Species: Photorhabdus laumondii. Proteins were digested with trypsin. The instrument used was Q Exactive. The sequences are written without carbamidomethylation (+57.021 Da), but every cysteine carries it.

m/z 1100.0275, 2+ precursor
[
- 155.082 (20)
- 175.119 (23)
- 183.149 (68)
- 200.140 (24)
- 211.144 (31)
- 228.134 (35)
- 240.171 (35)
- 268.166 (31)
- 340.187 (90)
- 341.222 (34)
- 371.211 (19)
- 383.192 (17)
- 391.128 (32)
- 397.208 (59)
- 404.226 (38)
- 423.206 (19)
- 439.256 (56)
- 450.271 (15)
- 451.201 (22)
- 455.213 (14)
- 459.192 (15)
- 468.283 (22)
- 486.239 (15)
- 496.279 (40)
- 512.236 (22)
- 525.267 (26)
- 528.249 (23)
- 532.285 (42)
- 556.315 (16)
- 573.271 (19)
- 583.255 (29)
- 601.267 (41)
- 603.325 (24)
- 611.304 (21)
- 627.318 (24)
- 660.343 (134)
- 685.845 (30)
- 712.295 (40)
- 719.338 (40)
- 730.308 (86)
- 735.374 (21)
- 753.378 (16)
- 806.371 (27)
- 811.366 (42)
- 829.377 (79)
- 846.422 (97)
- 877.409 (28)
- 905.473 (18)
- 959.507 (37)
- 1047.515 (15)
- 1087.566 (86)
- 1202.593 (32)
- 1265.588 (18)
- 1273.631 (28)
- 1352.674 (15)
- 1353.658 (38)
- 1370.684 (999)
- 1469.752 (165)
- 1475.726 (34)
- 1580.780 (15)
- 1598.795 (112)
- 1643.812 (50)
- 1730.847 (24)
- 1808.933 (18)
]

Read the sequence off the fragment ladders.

Given a precursor m/z of 1100.0275 and a charge of 2+, the neutral mass equals 2198.040 Da.

y series from the C-terminal end, starting value H2O + H+ (19.018):
y1 175.119: +156.101 = R
y3 404.226: +229.107 = possibly Q + T (order not shown)
y4 532.285: +128.059 = Q
y5 603.325: +71.040 = A
y6 660.343: +57.018 = G
y7 846.422: +186.079 = W
y8 959.507: +113.085 = L/I
y9 1087.566: +128.059 = Q
y10 1202.593: +115.027 = D
y11 1273.631: +71.038 = A
y12 1370.684: +97.053 = P
y13 1469.752: +99.068 = V
y14 1598.795: +129.043 = E
y16 1808.933: +210.138 = possibly L/I + P (order not shown)
Step from the final y ion to the whole peptide (MH+): 390.11 = a gap (residues unknown)

b ions: N-terminus first, starting mass one proton (1.007):
b ion 391.128: +390.121 = a gap (residues unknown)
b ion 601.267: +210.139 = possibly L/I + P (order not shown)
b ion 730.308: +129.041 = E
b ion 829.377: +99.069 = V

Together the steps give [gap 390.121][gap 210.139]EVPADQLWGAQ[gap 229.107]R, with each open stretch written as its mass. Mass does not tell L from I, so L stands for either.

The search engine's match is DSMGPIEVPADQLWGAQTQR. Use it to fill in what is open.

Gap 390.121 -> DSMG (390.121)
Gap 210.139 -> PI (210.137)
Gap 229.107 -> TQ (229.106)
The peptide's calculated mass is 2198.043 Da.

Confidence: 0.99
Annotation: y1 (175.12) | y3 (404.23) | y4 (532.29) | y5 (603.33) | y6 (660.34) | y7 (846.42) | y8 (959.51) | y9 (1087.57) | y10 (1202.59) | y11 (1273.63) | y12 (1370.68) | y12^2 (685.85) | y13 (1469.75) | y13^2 (735.37) | y14 (1598.80) | y16 (1808.93) | b4 (391.13) | b6 (601.27) | b7 (730.31) | b8 (829.38) | y12-18 (1352.67) | y14-18 (1580.78) | b6-18 (583.26) | b7-18 (712.30) | b8-18 (811.37) | a6 (573.27) | GP internal (155.08) | PI-28 internal (183.15) | PI internal (211.14) | GPI internal (268.17) | PIE internal (340.19) | VPAD internal (383.19) | GPIE internal (397.21) | PIEV internal (439.26) | PADQL internal (525.27)
Probably mixed in: NLLQSPAPLSMAVASPEMASGK (2+, m/z 1100.07): b2 (228.13) | b3 (341.22) | b5 (556.32) | y7 (719.34) | y8 (806.37) | y9 (877.41) | y11 (1047.52) | y13 (1265.59) | y15 (1475.73) | y17 (1643.81) | y18 (1730.85)